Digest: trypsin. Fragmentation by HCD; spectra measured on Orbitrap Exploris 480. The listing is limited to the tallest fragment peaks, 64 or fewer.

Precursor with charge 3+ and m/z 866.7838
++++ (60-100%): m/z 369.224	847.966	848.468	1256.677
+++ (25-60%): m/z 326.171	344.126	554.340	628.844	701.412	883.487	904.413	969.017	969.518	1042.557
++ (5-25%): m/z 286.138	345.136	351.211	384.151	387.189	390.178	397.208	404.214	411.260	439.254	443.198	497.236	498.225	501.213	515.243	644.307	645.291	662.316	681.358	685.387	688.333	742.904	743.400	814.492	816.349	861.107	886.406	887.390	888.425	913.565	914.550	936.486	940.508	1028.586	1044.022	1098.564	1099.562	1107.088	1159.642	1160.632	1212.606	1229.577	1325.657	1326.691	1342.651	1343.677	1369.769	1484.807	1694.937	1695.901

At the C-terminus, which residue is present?
Arginine, R.

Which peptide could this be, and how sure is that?
  LGDTQFGNAPIDLPMDVLFGKPPR 99%

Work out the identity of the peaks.
286.138 is b3 | 326.171 is internal-PID | 344.126 is internal-PMD | 351.211 is y6++ | 369.224 is y3 | 387.189 is b4 | 390.178 is internal-FGNA | 397.208 is internal-APID | 439.254 is internal-PIDL | 443.198 is internal-PMDV | 497.236 is b5-H2O | 498.225 is b5-NH3 | 515.243 is b5 | 554.340 is y5 | 628.844 is y11++ | 644.307 is b6-H2O | 645.291 is b6-NH3 | 662.316 is b6 | 685.387 is y12++ | 701.412 is y6 | 742.904 is y13++ | 743.400 is y13++ iso1 | 814.492 is y7 | 816.349 is b8-NH3 | 847.966 is y15++ | 848.468 is y15++ iso1 | 861.107 is precursor-NH3+++ | 883.487 is y16++ | 886.406 is b9-H2O | 887.390 is b9-NH3 | 904.413 is b9 | 913.565 is y8 | 940.508 is y17++ | 969.017 is y18++ | 969.518 is y18++ iso1 | 1028.586 is y9 | 1042.557 is y19++ | 1159.642 is y10 | 1212.606 is b23++ | 1229.577 is b12 | 1256.677 is y11 | 1325.657 is b13-NH3 | 1342.651 is b13 | 1369.769 is y12 | 1484.807 is y13 | 1694.937 is y15